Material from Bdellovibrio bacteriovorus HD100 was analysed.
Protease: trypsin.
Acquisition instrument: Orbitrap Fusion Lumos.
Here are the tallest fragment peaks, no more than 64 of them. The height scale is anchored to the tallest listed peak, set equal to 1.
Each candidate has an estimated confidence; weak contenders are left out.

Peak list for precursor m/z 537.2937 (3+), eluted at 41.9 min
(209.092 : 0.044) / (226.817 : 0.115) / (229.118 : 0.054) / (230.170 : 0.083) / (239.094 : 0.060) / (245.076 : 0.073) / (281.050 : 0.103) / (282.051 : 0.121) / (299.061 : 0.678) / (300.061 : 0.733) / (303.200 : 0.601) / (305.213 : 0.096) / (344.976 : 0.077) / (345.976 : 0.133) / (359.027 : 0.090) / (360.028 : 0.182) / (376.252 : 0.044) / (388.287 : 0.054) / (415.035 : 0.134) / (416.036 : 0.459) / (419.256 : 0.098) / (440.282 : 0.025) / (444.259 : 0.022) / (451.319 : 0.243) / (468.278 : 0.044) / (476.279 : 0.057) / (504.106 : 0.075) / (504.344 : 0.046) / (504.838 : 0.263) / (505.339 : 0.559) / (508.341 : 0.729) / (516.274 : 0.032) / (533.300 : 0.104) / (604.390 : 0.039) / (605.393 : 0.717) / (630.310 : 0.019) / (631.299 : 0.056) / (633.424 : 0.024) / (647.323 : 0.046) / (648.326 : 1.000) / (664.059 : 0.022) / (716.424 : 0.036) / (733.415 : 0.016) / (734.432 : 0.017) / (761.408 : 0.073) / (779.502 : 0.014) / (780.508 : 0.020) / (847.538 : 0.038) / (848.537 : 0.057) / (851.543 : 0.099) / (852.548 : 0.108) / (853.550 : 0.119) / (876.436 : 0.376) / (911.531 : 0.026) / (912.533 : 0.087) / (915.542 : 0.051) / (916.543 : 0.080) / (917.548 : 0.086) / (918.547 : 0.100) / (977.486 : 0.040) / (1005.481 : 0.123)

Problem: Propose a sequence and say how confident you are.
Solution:
#1 [+304.2071]-NGGDIDEPGK[+304.2071], probability 0.99

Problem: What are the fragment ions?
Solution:
- 648.33: b4
- 508.34: y2
- 605.39: y3
- 303.20: y3++
- 876.44: b6
- 451.32: y1
- 1005.48: b7
- 533.30: b3
- 419.26: b1
- 305.21: intact tag
- 245.08: internal DE
- 761.41: b5
- 476.28: b2
- 631.30: b4-NH3
- 229.12: internal DI
- 977.49: a7
- 716.42: y4-H2O
- 516.27: b3-NH3
- 630.31: b4-H2O
- 734.43: y4
- 733.42: a5

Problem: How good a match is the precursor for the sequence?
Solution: By calculation the m/z is 537.2941, which means an error of -0.7 ppm.

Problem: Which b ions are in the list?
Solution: b1, b2, b3, b4, b5, b6 and b7.